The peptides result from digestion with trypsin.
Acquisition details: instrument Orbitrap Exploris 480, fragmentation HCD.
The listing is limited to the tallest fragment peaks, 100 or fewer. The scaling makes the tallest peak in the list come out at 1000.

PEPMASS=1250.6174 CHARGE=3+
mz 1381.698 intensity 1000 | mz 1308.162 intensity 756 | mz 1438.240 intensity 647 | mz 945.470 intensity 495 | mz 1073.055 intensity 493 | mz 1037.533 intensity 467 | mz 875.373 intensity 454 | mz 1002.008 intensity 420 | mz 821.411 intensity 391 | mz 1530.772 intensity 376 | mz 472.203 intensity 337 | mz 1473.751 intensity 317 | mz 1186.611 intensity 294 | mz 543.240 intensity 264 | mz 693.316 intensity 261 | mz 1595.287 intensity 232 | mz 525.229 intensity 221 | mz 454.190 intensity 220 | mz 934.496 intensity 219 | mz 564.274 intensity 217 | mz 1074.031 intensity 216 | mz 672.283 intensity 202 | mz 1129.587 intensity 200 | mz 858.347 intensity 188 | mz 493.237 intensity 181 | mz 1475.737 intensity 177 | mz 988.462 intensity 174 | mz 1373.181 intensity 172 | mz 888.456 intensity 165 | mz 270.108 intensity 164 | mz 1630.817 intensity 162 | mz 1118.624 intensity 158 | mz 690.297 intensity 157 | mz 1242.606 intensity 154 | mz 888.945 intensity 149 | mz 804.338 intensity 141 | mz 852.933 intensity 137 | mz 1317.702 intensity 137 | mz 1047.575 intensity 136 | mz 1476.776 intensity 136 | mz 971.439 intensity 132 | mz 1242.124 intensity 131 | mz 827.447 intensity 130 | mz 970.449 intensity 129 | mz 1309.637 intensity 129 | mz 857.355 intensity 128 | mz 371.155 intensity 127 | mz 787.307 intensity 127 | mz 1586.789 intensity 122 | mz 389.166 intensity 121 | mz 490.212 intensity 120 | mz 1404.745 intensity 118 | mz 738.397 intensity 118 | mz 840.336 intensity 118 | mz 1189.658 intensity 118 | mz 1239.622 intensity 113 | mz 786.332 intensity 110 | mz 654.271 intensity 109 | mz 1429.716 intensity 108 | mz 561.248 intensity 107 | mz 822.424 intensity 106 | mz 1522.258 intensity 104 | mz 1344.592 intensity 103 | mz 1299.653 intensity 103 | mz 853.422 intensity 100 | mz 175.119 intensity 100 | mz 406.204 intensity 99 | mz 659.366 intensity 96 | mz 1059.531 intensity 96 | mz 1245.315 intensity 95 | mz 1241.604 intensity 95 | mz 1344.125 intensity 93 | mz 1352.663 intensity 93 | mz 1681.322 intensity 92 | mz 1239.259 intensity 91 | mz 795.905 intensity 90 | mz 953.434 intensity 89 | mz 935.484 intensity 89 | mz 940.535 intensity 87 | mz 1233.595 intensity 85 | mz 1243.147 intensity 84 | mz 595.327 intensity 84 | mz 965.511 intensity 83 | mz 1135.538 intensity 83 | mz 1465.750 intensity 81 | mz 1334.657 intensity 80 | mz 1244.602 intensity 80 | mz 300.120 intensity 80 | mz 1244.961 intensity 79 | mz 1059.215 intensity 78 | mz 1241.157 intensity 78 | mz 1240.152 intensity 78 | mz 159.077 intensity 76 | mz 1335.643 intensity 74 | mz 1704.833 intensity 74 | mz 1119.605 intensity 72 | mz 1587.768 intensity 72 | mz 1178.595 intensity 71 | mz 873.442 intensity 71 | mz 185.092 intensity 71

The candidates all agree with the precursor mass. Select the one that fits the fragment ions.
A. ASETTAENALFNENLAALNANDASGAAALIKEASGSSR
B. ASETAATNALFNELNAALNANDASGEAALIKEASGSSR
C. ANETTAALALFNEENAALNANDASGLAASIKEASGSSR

A; ASETTAENALFNENLAALNANDASGAAALIKEASGSSR. How many b and y ions does each candidate match? 42 for A, 14 for B and 7 for C.

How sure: 99%
Peak identities: 175.12 (y1 +R); 406.20 (y4 +GSS); 493.24 (y5 +S); 564.27 (y6 +A); 693.32 (y7 +E); 821.41 (y8 +K); 934.50 (y9 +I); 1047.58 (y10 +L); 1118.62 (y11 +A); 1189.66 (y12 +A); 595.33 (y12 2+); 1317.70 (y14 +GA); 659.37 (y14 2+); 1404.75 (y15 +S); 738.40 (y16 2+ +A); 795.91 (y17 2+ +D); 1704.83 (y18 +N); 852.93 (y18 2+); 888.46 (y19 2+ +A); 945.47 (y20 2+ +N); 1002.01 (y21 2+ +L); 1037.53 (y22 2+ +A); 1073.06 (y23 2+ +A); 1129.59 (y24 2+ +L); 1186.61 (y25 2+ +N); 1308.16 (y27 2+ +NE); 1381.70 (y28 2+ +F); 1438.24 (y29 2+ +L); 1473.75 (y30 2+ +A); 1530.77 (y31 2+ +N); 1595.29 (y32 2+ +E); 1630.82 (y33 2+ +A); 1681.32 (y34 2+ +T); 159.08 (b2 +AS); 389.17 (b4 +ET); 490.21 (b5 +T); 561.25 (b6 +A); 690.30 (b7 +E); 804.34 (b8 +N); 875.37 (b9 +A); 988.46 (b10 +L); 1135.54 (b11 +F); 1242.12 (y26-H2O 2+); 1242.61 (y26-NH3 2+); 1299.65 (y27-NH3 2+); 1373.18 (y28-NH3 2+); 1429.72 (y29-NH3 2+); 1522.26 (y31-NH3 2+); 1586.79 (y32-NH3 2+); 270.11 (b3-H2O); 371.16 (b4-H2O); 472.20 (b5-H2O); 543.24 (b6-H2O); 672.28 (b7-H2O); 786.33 (b8-H2O); 787.31 (b8-NH3); 857.36 (b9-H2O); 858.35 (b9-NH3); 970.45 (b10-H2O); 971.44 (b10-NH3); 1244.60 (precursor-H2O 3+); 1244.96 (precursor-NH3 3+)